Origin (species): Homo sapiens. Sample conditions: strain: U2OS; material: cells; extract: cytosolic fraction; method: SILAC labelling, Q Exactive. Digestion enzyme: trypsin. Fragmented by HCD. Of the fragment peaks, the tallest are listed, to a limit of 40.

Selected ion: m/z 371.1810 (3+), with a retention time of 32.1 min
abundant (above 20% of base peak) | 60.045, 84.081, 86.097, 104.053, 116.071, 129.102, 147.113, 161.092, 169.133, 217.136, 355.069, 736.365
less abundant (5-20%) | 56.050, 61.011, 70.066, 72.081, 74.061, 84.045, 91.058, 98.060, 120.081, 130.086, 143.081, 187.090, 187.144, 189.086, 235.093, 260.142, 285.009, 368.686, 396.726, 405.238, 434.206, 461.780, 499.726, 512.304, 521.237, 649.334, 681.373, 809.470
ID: LMMSKENMK, probability 99%
Intensity explained: 57%
Neutral mass: 1110.521 Da
What each peak is: {"y(1)+": 147.113, "y(1)++": 74.061, "y(4)+": 521.237, "y(5)+": 649.334, "y(6)+": 736.365, "y(6)++": 368.686, "y(7)++": 434.206, "y(8)++": 499.726, "y(1)-H2O+": 129.102, "y(1)-NH3+": 130.086, "y(2)-H2O+": 260.142, "a(2)+": 217.136, "imm(S)": 60.045, "imm(E-H2O)": 84.045, "imm(K-NH3)": 84.081, "imm(L/I)": 86.097, "imm(M)": 104.053}